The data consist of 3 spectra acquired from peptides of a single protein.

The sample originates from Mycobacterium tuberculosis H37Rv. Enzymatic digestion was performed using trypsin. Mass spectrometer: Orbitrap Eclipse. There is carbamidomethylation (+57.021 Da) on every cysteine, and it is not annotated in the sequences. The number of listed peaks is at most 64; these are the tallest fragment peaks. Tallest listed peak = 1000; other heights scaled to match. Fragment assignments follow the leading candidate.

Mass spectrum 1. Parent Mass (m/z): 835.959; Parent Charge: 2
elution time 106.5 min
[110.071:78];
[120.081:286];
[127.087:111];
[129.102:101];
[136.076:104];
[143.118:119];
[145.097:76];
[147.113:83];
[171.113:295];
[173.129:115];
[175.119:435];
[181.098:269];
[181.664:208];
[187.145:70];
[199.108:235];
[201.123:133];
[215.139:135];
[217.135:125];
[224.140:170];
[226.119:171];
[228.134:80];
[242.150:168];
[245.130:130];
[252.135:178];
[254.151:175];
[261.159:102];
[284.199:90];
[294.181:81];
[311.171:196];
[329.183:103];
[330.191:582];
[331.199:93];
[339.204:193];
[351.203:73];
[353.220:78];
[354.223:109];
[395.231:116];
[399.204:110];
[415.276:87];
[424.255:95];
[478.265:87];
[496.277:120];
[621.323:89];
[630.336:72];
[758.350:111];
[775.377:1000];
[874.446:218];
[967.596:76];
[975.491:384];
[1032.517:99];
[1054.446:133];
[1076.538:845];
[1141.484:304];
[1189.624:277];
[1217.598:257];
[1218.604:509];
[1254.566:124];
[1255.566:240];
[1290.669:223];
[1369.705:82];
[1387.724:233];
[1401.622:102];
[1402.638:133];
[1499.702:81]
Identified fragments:
a2: 143.118
b2: 171.113
y1: 175.119
b3: 284.199
y6-NH3: 758.350
y6: 775.377
y7: 874.446
y8: 975.491
y9: 1076.538
y10: 1189.624
y11: 1290.669
y12-H2O: 1369.705
y12: 1387.724
Suggested sequence: LGIPTITTVPWTTDR
Estimated confidence: 0.99

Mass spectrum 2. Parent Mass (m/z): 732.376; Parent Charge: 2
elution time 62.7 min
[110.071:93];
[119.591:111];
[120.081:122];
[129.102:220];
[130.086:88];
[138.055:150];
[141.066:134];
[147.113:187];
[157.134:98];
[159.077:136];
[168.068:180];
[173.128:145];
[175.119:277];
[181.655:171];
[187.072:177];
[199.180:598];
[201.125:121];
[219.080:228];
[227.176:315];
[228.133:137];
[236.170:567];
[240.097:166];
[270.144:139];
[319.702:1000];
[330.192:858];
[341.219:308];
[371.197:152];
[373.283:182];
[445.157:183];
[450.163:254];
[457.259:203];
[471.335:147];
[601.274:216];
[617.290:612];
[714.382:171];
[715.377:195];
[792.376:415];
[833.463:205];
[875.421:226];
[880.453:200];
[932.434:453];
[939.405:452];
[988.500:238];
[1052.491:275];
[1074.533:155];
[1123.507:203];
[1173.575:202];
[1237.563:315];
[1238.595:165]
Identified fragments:
y1-H2O: 129.102
y1-NH3: 130.086
y1: 147.113
a2: 199.180
y2-NH3: 201.125
b2: 227.176
b3: 341.219
y7: 792.376
y8: 939.405
y9-CH4SO: 988.500
y9: 1052.491
y11-CH4SO: 1173.575
y11: 1237.563
Suggested sequence: LLNALM(ox)QDTETAK
Estimated confidence: 0.99

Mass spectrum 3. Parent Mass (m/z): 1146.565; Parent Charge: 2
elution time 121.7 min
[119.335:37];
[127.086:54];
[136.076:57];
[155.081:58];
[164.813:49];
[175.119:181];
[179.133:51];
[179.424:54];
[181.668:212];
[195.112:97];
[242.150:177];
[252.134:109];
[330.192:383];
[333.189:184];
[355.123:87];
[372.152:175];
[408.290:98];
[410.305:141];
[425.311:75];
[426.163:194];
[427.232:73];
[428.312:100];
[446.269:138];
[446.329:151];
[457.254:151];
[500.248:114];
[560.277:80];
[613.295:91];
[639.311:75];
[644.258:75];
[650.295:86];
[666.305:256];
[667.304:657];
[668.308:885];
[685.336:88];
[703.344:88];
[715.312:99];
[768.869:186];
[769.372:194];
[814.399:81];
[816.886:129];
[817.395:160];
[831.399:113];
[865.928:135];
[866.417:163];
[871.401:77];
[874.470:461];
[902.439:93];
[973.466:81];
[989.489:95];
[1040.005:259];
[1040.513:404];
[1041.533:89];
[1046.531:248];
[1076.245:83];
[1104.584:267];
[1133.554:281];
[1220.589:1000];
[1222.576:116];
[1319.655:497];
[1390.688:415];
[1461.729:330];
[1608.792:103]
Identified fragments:
y1: 175.119
b3: 242.150
y3: 333.189
internal QGAD: 372.152
b5: 427.232
y4: 446.269
b7: 613.295
b8-NH3: 667.304
b9: 831.399
y8: 874.470
b10: 902.439
b11: 973.466
y9: 989.489
y10: 1046.531
y11: 1133.554
y12: 1220.589
y13: 1319.655
y14: 1390.688
y15: 1461.729
y16: 1608.792
Suggested sequence: AGIQGADAFAAVSSGDNSNIISAR
Estimated confidence: 0.99

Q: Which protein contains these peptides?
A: Trk system potassium uptake protein TrkA (ceoB, I6XF25).

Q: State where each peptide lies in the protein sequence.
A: AGIQGADAFAAVSSGDNSNIISAR (61-84), LGIPTITTVPWTTDR (111-125), LLNALMQDTETAK (126-138).

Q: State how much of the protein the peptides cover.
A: Sequence coverage: 52/227 residues, 23%.